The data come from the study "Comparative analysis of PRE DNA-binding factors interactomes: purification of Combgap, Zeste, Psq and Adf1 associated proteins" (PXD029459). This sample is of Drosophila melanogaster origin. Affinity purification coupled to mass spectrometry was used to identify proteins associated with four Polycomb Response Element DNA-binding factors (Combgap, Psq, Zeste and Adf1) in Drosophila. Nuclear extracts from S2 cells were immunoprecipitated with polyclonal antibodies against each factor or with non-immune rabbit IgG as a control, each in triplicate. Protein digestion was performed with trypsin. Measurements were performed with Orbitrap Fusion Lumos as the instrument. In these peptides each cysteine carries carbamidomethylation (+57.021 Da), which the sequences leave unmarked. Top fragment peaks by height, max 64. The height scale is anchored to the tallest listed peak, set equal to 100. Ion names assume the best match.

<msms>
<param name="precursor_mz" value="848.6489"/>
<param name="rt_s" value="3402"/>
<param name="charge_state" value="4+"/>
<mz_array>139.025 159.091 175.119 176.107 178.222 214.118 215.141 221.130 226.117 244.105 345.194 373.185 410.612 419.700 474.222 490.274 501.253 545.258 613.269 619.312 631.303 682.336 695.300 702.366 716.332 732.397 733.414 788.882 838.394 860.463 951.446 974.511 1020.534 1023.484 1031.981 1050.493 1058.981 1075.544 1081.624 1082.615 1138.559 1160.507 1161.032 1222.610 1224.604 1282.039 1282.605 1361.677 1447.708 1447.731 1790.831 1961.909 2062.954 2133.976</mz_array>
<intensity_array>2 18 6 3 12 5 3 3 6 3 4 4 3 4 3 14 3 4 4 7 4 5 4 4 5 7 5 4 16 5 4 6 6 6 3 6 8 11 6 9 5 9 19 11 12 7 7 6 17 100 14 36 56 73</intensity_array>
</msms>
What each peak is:
175.119 → y1 +R
838.394 → y6
419.700 → y6 2+
1224.604 → y10
1361.677 → y11 +H
788.882 → y13 2+ +TN
1790.831 → y15 +DV
1961.909 → y17 +GN
2062.954 → y18 +T
1031.981 → y18 2+
2133.976 → y19 +A
214.118 → b2 +VN
1023.484 → y18-NH3 2+
1058.981 → y19-NH3 2+
613.269 → b6-H2O
159.091 → imm W
Candidate peptides:
1. VNSNESVVGWWATGNDVTNHSSVIHEYYAR 0.90
Modified residues: none; Species: Drosophila melanogaster; Measured neutral mass: 3390.566 Da; Residues whose order the peaks leave open: V1-N2, S3-W11, G14-N15, D16-V17, T18-N19, S21-I24, H25-A29